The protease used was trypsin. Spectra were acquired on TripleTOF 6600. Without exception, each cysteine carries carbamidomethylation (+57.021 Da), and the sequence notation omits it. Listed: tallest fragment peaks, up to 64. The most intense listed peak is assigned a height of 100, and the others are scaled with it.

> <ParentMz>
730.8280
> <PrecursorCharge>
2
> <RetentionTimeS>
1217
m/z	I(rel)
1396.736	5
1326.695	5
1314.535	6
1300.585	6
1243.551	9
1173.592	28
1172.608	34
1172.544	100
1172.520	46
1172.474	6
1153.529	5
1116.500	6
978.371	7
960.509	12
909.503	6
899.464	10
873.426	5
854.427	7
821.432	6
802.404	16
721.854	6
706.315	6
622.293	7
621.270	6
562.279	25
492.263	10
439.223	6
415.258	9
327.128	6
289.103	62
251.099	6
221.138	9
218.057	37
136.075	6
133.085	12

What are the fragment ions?
439.223 is y3; 802.404 is y6; 873.426 is y7; 1172.544 is y10; 1243.551 is y11; 622.293 is y11(2+); 1300.585 is y12; 218.057 is b2; 289.103 is b3; 1314.535 is b12; 251.099 is int(SY); 136.075 is immonium Y

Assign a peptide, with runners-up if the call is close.
CGAPDSASYLYEK - 0.99

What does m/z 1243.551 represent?
m/z 1243.551 corresponds to y11, i.e. the last 11 residues (APDSASYLYEK), charge 1+.